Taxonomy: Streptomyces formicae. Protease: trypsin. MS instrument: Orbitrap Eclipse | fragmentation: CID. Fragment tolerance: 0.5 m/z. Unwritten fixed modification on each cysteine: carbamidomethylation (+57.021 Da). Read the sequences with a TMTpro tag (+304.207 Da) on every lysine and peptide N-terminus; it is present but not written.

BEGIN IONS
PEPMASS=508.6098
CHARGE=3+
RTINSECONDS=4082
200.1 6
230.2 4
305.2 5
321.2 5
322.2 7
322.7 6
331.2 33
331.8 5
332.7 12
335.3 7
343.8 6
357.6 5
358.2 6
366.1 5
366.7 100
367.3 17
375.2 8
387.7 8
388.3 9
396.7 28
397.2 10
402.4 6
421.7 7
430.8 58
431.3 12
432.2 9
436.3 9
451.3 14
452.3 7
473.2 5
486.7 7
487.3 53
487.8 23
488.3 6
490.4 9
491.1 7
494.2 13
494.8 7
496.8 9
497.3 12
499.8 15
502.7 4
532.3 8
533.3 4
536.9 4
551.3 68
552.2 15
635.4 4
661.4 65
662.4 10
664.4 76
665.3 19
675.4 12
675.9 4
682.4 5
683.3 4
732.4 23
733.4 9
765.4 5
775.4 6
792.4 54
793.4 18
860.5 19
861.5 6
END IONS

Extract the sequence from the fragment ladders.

Precursor record: m/z 508.6098 | charge 3+ | neutral mass 1522.808 Da.

Here is the y series, read from the C-terminus and starting from water plus a proton (19.018):
y2 322.2: +303.2 = tentatively F + R, or M(+15.99) + R, order unknown
y3 436.3: +114.1 = N
y4 551.3: +115.0 = D
y5 664.4: +113.1 = L/I
y6 792.4: +128.0 = Q
Delta mass, final y ion to intact peptide (MH+): 731.4 = a stretch that the mass alone does not identify

b ions in order from the N-terminus, measured from a proton (1.007):
b2 532.3: +531.3 = tentatively A + R, or L/I + N, or Q + V, after taking off the terminal +304.21, order unknown
b3 661.4: +129.1 = E
b4 732.4: +71.0 = A
b5 860.5: +128.1 = Q

These singly charged ions give only part of the sequence: {531.3}EAQLDN{303.2}. I and L are not distinguished.

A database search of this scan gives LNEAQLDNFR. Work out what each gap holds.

The gap of 531.3 is (tmtpro)-LN, calculated 531.334.
The gap of 303.2 is FR, calculated 303.170.
Calculated mass 1522.806 Da; observed 1522.808 Da.

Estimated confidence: 99%
Marked peaks: 322.2 [y2]; 436.3 [y3]; 551.3 [y4]; 664.4 [y5]; 332.7 [y5++]; 792.4 [y6]; 396.7 [y6++]; 496.8 [y8++]; 532.3 [b2]; 661.4 [b3]; 331.2 [b3++]; 732.4 [b4]; 366.7 [b4++]; 860.5 [b5]; 430.8 [b5++]; 487.3 [b6++]; 675.4 [b9++]; 305.2 [y2-NH3]; 775.4 [y6-NH3]; 552.2 [y4 iso1]; 662.4 [b3 iso1]; 665.3 [y5 iso1]; 733.4 [b4 iso1]; 793.4 [y6 iso1]; 861.5 [b5 iso1]